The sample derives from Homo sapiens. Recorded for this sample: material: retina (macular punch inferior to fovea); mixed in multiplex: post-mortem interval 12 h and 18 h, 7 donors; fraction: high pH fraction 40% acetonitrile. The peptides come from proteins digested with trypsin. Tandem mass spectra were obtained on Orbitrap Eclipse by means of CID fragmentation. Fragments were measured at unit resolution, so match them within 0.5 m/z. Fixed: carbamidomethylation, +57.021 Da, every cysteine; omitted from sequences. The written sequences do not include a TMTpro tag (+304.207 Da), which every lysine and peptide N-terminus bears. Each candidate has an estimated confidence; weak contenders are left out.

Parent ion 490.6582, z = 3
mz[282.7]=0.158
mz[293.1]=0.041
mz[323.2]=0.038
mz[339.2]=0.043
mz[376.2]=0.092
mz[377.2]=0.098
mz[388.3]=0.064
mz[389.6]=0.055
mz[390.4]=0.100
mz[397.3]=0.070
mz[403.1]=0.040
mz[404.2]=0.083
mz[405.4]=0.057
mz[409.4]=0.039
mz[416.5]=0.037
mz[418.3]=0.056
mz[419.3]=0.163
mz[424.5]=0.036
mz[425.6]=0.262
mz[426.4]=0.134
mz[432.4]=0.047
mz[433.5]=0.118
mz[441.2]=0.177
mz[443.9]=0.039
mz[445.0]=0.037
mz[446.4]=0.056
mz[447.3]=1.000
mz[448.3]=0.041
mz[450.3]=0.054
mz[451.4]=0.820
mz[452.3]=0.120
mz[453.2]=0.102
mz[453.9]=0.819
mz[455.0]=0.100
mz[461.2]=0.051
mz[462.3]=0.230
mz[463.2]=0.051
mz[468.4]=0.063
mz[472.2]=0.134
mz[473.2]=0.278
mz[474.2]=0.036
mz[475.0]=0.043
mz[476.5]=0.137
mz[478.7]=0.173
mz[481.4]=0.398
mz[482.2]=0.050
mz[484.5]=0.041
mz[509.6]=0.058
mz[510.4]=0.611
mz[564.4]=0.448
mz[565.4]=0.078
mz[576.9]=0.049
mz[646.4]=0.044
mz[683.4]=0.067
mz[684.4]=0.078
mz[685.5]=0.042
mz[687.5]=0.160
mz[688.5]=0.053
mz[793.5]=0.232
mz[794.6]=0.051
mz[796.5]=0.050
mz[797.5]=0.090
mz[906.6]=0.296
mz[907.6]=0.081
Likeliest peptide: LLDFILK
How sure: 75%
Observed mass: 1468.953 Da
What each peak is: 282.7 is y2 2+, 390.4 is a1, 418.3 is b1, 451.4 is y1, 452.3 is y1 M+1, 453.9 is b5 2+, 510.4 is b6 2+, 564.4 is y2, 565.4 is y2 M+1, 646.4 is b3, 793.5 is b4, 794.6 is b4 M+1, 906.6 is b5, 907.6 is b5 M+1